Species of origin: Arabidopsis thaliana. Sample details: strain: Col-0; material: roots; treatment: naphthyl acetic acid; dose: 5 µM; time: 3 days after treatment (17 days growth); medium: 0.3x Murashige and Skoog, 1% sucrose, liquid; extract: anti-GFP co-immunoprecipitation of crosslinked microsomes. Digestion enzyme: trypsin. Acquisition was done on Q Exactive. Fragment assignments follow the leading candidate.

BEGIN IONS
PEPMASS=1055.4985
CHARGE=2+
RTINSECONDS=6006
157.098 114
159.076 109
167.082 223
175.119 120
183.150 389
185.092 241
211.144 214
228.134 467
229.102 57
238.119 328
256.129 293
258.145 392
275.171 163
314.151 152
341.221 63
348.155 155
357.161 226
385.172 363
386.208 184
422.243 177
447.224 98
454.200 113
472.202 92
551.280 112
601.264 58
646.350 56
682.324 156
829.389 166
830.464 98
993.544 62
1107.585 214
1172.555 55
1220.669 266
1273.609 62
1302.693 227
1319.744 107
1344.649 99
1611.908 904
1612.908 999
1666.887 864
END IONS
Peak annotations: {"275.171": "y2 +QK", "422.243": "y3 +F", "551.280": "y4 +E", "682.324": "y5 +M", "829.389": "y6 +F", "1172.555": "y9 +TLE", "1273.609": "y10 +T", "1344.649": "y11 +A", "185.092": "b2 +PS", "256.129": "b3 +A", "385.172": "b4 +E", "472.202": "b5 +S", "258.145": "y2-NH3", "167.082": "b2-H2O", "238.119": "b3-H2O", "601.264": "b6-H2O", "157.098": "a2", "228.134": "a3"}
Likeliest peptide: PSAESFFATTLEFMEFQK
Confidence in the match: 0.99
Mods: none | Monoisotopic mass: 2108.9765 Da | Error: +2.8 ppm | Precursor neutral mass: 2108.982 Da